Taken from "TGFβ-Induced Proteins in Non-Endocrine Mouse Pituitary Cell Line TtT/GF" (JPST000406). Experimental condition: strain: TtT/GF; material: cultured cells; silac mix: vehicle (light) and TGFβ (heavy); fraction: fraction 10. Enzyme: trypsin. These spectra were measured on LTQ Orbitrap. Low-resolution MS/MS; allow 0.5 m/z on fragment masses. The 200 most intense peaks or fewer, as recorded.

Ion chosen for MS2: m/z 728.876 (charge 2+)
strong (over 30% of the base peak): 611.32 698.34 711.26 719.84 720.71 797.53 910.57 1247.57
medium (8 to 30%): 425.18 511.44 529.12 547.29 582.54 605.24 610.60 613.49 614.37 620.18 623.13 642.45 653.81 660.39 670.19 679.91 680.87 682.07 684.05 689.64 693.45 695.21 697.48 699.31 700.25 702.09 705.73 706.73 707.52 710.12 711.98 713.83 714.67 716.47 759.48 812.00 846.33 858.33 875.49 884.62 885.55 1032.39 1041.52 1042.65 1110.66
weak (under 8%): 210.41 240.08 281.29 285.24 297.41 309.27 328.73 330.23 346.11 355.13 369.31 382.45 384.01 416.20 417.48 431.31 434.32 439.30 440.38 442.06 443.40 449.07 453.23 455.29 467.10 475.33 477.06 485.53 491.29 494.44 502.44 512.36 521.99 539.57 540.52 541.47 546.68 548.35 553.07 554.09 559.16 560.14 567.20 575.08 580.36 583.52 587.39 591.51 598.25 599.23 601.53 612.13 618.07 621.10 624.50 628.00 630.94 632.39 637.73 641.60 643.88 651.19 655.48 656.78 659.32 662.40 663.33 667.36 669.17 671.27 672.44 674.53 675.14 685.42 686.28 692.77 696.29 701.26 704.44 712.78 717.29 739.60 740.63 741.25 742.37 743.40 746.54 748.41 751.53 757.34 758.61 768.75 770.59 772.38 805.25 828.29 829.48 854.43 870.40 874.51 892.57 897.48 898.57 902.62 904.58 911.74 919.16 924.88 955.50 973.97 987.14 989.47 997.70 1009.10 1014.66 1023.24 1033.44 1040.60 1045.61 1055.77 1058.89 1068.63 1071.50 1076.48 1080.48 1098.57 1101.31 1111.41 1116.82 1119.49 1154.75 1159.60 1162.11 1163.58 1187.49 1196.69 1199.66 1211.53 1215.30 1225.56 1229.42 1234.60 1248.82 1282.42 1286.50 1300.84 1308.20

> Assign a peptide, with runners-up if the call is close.
MSQSIIVSGESGAGK[+6.0201]
Match probability: 0.99

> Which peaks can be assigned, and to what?
281.29 is y3, 425.18 is y5, 611.32 is y7, 698.34 is y8, 797.53 is y9, 910.57 is y10, 1110.66 is y12, 620.18 is y13++, 547.29 is b5, 660.39 is b6, 759.48 is b7, 846.33 is b8, 1032.39 is b10, 1119.49 is b11, 1247.57 is b13, 416.20 is b4-H2O, 529.12 is b5-H2O, 642.45 is b6-H2O, 632.39 is a6, 719.84 is prec-H2O++, 548.35 is b5 iso1, 612.13 is y7 iso1, 699.31 is y8 iso1, 911.74 is y10 iso1, 1033.44 is b10 iso1

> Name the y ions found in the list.
y3, y5, y7, y8, y9, y10, y12 and y13.

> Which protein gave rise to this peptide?
Unconventional myosin-VI (Myo6, Q64331), residues 143 to 157.

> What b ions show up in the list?
b5, b6, b7, b8, b10, b11 and b13.

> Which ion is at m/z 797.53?
For m/z 797.53, the assignment is y9: the last 9 residues (VSGESGAGK), charge 1+.